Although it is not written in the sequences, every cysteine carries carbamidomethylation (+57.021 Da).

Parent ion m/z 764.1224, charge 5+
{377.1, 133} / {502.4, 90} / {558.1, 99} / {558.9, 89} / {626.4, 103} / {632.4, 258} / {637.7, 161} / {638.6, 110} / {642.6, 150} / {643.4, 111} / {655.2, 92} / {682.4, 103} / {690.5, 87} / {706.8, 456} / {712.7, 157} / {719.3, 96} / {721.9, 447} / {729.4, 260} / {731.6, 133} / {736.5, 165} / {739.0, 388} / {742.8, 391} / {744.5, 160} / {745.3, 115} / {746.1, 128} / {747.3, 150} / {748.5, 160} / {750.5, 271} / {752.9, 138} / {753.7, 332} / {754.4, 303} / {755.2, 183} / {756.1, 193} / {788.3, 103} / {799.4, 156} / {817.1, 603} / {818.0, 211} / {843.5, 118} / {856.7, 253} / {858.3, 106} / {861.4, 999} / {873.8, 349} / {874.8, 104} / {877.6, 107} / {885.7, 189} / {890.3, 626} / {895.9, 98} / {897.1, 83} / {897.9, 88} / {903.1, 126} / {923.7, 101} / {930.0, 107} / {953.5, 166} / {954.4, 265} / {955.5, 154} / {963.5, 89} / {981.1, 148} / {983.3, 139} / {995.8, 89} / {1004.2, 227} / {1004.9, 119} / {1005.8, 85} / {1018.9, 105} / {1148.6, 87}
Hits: unidentified
Observed mass: 3815.576 Da

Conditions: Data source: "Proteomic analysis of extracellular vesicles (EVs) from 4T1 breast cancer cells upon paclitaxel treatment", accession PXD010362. Material from Mus musculus was analysed. Conditions of this sample: strain: 4T1; material: extracellular vesicles; treatment: paclitaxel; time: 72 h; medium: EV-depleted medium with 5% FBS. These spectra were measured on LTQ Orbitrap Elite. Fragment masses are of low resolution, good to about 0.5 m/z.